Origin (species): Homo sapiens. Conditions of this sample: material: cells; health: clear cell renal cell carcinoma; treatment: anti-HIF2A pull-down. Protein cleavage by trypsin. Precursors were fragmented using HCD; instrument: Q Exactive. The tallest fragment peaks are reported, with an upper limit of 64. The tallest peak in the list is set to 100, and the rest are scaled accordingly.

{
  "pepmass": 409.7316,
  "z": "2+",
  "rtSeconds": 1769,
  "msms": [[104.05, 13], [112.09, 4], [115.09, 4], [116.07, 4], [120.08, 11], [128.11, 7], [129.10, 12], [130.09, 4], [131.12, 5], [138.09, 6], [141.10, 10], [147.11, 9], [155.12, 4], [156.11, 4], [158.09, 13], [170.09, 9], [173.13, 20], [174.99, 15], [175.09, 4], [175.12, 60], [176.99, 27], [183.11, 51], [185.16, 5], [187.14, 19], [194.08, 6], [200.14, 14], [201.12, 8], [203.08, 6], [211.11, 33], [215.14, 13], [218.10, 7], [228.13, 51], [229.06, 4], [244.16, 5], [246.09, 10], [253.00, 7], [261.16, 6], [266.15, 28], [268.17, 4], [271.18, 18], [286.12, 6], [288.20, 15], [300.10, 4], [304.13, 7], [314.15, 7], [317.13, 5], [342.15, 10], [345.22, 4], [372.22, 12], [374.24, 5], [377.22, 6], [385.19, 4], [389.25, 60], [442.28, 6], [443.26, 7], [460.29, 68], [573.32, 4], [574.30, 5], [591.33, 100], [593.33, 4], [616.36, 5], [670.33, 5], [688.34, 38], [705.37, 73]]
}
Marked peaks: {"Imm-M": 104.05, "Imm-R-NH3": 112.09, "y1-NH3": 158.09, "int. MA-CO": 175.09, "y1": 175.12, "int. TL-CO": 187.14, "a2": 200.14, "int. MA": 203.08, "b2-NH3": 211.11, "int. TL": 215.14, "int. NM-CO": 218.10, "b2": 228.13, "int. NM": 246.09, "y2-NH3": 271.18, "int. MAT-H2O": 286.12, "y2": 288.20, "int. MAT": 304.13, "int. NMA": 317.13, "b3-NH3": 342.15, "y3-NH3": 372.22, "y3": 389.25, "y4-H2O": 442.28, "y4-NH3": 443.26, "y4": 460.29, "y5-H2O": 573.32, "y5-NH3": 574.30, "y5": 591.33, "y6-NH3": 688.34, "y6": 705.37}
Proposed peptide: LNMATLR
Estimated probability: 99%
Next best: none
Elemental formula: C34H63N11O10S
Matched intensity: 68%
Measured neutral mass: 817.449 Da